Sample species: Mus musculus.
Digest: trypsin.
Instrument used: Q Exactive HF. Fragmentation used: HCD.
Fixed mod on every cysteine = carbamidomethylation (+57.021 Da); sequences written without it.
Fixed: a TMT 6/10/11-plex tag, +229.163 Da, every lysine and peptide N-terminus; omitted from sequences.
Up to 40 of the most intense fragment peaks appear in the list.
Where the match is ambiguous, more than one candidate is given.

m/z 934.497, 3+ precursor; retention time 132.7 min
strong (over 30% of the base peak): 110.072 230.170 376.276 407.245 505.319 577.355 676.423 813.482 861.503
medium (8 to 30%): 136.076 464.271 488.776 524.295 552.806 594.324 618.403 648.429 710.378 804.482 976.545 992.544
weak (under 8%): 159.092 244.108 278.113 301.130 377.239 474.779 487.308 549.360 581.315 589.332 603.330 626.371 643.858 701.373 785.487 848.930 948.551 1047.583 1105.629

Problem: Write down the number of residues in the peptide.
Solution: It contains 20 residues.

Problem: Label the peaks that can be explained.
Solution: 376.276 y1 +K, 505.319 y2 +E, 618.403 y3 +L, 804.482 y4 +W, 861.503 y5 +G, 992.544 y6 +M, 1105.629 y7 +I, 377.239 b1 +F, 464.271 b2 +S, 577.355 b3 +L, 676.423 b4 +V, 813.482 b5 +H, 407.245 b5^2, 976.545 b6 +Y, 488.776 b6^2, 1047.583 b7 +A, 524.295 b7^2, 552.806 b8^2 +G, 603.330 b9^2 +T, 710.378 b11^2 +VD, 848.930 b13^2 +YN, 487.308 y2-18, 594.324 b9-18^2, 643.858 b10-18^2, 701.373 b11-18^2, 549.360 a3, 648.429 a4, 785.487 a5, 948.551 a6, 244.108 GW internal, 278.113 YN internal, 301.130 HY internal, 110.072 H immonium, 136.076 Y immonium, 159.092 W immonium, 230.170 cleaved tag

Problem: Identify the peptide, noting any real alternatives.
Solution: FSLVHYAGTVDYNIMGWLEK
Est. probability: 0.99
Lower-ranked matches: none found

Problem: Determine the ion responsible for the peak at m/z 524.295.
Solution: The peak at m/z 524.295 is assigned to b7^2, which represents the first 7 residues (FSLVHYA), charge 2+.

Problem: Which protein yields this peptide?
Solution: Myosin-6 (Myh6, Q02566), residues 578 to 597.

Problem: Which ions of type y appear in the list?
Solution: y1, y2, y3, y4, y5, y6 and y7.

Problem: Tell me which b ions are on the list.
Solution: b1, b2, b3, b4, b5, b6, b7, b8, b9, b11 and b13.